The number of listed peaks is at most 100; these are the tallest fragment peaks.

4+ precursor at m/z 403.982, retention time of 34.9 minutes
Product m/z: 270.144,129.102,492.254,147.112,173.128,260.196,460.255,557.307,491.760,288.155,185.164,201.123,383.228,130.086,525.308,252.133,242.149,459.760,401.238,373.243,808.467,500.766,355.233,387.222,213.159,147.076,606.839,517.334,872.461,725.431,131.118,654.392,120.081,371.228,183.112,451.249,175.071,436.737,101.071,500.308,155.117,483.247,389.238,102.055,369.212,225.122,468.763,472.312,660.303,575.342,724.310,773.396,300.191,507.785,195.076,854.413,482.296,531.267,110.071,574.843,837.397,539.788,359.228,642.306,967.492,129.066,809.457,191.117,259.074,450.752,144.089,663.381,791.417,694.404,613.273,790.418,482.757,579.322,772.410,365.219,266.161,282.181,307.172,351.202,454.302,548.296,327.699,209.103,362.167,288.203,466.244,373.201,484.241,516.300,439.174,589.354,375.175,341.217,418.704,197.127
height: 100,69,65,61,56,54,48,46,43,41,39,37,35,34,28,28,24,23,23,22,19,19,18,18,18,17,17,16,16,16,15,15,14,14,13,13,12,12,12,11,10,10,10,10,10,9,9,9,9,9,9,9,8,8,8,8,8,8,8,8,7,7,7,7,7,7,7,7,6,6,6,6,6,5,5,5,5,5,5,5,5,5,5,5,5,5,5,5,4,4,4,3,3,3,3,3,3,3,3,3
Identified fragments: 101.071 is Imm-Q, 102.055 is Imm-E, 110.071 is Imm-H, 129.102 is y1-H2O, 130.086 is y1-NH3, 147.076 is SS-CO internal, 147.112 is y1, 173.128 is a2, 175.071 is SS internal, 183.112 is b2-H2O, 185.164 is LV-CO internal, 201.123 is b2, 209.103 is AH internal, 213.159 is LV internal, 242.149 is IQ internal, 260.196 is y2, 266.161 is HK internal, 270.144 is b3-H2O, 282.181 is SLV-H2O internal, 288.155 is b3, 300.191 is SLV internal, 327.699 is y5++, 341.217 is VIQ internal, 371.228 is y3-H2O, 373.243 is a4, 383.228 is b4-H2O, 387.222 is SSLV internal, 389.238 is y3, 401.238 is b4, 436.737 is y7++, 454.302 is LVIQ internal, 468.763 is y8-CH4SO++, 472.312 is a5, 482.296 is b5-H2O, 491.760 is y8-H2O++, 492.254 is y8-NH3++, 500.308 is b5, 500.766 is y8++, 517.334 is y4, 525.308 is y9-CH4SO++, 539.788 is b10-H2O++, 548.296 is y9-H2O++, 557.307 is y9++, 574.843 is y10-CH4SO++, 575.342 is y10-CH4SO++ isotope, 606.839 is y10++, 654.392 is y5, 663.381 is y11++, 725.431 is y6, 808.467 is y7-CH4SO, 872.461 is y7
Peptide call: LSSLVIQM[+15.9949]AHKEIK (0.99)
Modifications: oxidation on M8
Share of listed intensity explained: 74%
Precursor neutral mass: 1611.899 Da

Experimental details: Sampled organism(s): Homo sapiens. The sample: material: ejaculated spermatozoa. Protease for the digest: trypsin. Ions fragmented via HCD.